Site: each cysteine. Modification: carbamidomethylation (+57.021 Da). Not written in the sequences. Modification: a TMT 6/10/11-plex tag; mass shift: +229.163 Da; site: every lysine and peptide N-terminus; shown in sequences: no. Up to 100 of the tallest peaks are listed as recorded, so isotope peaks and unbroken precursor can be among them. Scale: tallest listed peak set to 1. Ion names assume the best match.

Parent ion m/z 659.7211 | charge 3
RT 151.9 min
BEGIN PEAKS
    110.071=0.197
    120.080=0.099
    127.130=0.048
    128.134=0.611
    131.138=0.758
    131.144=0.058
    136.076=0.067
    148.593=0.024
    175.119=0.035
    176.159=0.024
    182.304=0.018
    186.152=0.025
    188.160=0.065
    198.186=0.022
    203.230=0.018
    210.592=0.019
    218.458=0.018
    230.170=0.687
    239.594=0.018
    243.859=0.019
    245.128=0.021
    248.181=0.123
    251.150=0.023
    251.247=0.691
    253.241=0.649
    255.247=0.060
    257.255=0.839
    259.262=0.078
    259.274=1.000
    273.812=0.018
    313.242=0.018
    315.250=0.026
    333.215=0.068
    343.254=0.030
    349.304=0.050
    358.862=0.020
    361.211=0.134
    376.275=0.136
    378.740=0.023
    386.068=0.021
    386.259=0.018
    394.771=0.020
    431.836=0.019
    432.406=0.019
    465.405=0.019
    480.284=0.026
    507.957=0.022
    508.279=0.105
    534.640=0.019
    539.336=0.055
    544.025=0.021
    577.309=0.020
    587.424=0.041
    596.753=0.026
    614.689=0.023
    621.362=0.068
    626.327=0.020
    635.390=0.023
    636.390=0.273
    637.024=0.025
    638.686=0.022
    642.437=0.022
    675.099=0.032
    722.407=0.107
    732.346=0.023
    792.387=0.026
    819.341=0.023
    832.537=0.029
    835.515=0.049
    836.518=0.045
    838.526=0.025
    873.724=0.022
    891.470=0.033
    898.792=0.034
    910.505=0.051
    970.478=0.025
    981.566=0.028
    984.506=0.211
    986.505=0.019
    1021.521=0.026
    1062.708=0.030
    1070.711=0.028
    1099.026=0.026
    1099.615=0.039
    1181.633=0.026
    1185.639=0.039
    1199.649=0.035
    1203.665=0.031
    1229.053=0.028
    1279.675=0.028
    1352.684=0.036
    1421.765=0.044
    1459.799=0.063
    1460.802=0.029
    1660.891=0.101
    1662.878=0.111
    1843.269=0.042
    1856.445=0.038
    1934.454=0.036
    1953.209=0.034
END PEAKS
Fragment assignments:
| m/z | ion |
|---|---|
| 376.28 | y1 |
| 539.34 | y2 |
| 636.39 | y3 |
| 361.21 | b1 |
| 508.28 | b2 |
| 621.36 | b3 |
| 722.41 | b4 |
| 984.51 | b6 |
| 333.22 | a1 |
| 480.28 | a2 |
| 120.08 | F immonium |
| 136.08 | Y immonium |
| 230.17 | tag ion |
| 127.13 | reporter ion |
| 128.13 | reporter ion |
| 131.14 | reporter ion |
| 131.14 | reporter ion |
First choice: MFLTFDKPYK
Confidence: 99%
Not ruled out: none
Modifications: only the fixed ones
Molecular formula: C87[13C]12H152N15[15N]3O21S
Precursor mass error: +0.0 ppm
Intensity explained: 37%
Backbone bonds with an ion: 8 of 9
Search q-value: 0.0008
Neutral mass: 1976.141 Da
Stretches of unproven order: F5-D6

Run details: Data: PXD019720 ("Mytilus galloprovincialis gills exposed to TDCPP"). Sample organism: Mytilus galloprovincialis. The sample was digested using trypsin. Instrument | LTQ Orbitrap Elite.